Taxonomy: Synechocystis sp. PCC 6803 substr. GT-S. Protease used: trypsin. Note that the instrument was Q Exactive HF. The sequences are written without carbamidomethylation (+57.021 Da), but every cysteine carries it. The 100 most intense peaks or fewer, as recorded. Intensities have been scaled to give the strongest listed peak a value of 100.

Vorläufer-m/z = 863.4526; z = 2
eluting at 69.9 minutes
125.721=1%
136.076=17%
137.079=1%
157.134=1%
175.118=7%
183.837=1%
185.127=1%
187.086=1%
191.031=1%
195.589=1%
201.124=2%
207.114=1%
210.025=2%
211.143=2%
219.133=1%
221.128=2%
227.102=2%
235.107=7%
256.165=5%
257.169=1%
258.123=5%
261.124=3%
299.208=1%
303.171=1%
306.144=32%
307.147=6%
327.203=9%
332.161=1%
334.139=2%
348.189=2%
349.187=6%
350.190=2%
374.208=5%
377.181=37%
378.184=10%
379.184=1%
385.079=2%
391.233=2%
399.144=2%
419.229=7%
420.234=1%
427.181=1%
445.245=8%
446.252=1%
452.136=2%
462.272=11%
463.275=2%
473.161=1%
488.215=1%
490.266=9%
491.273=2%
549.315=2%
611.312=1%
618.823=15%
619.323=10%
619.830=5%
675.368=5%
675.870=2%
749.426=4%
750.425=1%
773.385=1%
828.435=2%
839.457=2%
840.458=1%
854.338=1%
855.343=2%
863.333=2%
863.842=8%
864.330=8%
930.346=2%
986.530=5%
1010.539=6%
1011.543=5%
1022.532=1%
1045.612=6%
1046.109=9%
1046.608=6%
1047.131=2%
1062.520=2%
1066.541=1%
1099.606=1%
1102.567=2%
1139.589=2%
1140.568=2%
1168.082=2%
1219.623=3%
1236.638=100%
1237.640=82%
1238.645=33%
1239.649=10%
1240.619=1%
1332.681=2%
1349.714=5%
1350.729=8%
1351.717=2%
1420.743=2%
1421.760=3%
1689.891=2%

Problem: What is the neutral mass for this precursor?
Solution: Applying (m/z − 1.00728) × 2 yields 1724.891 Da.

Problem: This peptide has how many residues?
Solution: 15 residues long.

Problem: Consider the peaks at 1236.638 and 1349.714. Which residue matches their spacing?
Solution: Difference 113.076, in line with leucine or isoleucine (L/I) (residue mass 113.084).

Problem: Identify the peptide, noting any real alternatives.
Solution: AAYALPENFTVQFVR (almost certain)

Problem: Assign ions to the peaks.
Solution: 1236.64 y10, 1237.64 y10 isotope, 377.18 b4, 1238.65 y10 2nd isotope, 306.14 b3, 136.08 Y immonium, 618.82 y10++, 462.27 a5, 378.18 b4 isotope, 1239.65 y10 3rd isotope, 619.32 y10++ isotope, 490.27 b5, 1350.73 y11 isotope, 445.25 internal YALP, 175.12 y1, 419.23 internal AYAL, 235.11 internal AY, 349.19 a4, 1010.54 y8, 307.15 b3 isotope, 1011.54 y8 isotope, 1349.71 y11, 619.83 y10++ 2nd isotope, 675.37 y11++, 749.43 y6, 1219.62 y10-NH3, 1139.59 y9, 549.32 y4, 675.87 y11++ isotope, 463.28 a5 isotope, 211.14 internal LP, 1420.74 y12, 227.10 internal PE, 201.12 internal TV, 491.27 b5 isotope, 350.19 a4 isotope, 348.19 internal YAL, 1332.68 y11-NH3, 185.13 internal AL, 379.18 b4 2nd isotope, 420.23 internal AYAL isotope, 446.25 internal YALP isotope, 207.11 internal AY-CO, 137.08 Y immonium isotope, 157.13 internal AL-CO, 488.22 internal PENF, 750.43 y6 isotope

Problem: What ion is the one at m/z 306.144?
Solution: That's b3 at m/z 306.144, in other words the first 3 residues (AAY), charge 1+.